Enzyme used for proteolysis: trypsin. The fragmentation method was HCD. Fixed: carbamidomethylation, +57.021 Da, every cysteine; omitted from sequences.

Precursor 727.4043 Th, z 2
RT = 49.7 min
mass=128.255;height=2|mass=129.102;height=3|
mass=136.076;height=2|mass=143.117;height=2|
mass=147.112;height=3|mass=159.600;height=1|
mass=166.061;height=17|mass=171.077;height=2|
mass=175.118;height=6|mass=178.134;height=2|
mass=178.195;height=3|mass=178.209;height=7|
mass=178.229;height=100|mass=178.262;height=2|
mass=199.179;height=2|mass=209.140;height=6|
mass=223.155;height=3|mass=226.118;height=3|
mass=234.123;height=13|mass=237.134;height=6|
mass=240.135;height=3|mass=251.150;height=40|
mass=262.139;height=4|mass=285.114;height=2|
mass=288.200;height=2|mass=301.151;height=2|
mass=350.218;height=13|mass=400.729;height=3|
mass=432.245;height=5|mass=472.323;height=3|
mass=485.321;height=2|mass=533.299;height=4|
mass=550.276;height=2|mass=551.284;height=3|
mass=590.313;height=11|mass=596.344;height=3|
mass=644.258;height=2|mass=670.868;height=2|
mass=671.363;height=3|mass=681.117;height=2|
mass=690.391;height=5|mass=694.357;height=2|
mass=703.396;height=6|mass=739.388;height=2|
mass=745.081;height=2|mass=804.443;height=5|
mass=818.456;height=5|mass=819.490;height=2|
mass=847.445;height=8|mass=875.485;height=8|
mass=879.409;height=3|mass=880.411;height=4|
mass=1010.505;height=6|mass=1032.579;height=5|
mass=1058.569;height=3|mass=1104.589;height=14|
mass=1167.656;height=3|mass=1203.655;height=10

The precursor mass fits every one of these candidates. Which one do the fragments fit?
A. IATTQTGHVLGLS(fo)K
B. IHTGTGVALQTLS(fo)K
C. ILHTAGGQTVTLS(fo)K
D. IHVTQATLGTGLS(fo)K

D. Matched b and y fragment ions: 4 for A, 5 for B, 4 for C and 13 for D.

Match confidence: 0.90
Explained peaks: 129.102 y1-H2O, 147.112 y1, 223.155 a2, 251.150 b2, 262.139 y2, 301.151 internal TQA, 350.218 b3, 432.245 y4, 533.299 y5, 590.313 y6, 670.868 y13^2+, 671.363 y13^2+ M+1, 703.396 y7, 804.443 y8, 875.485 y9, 1104.589 y11, 1203.655 y12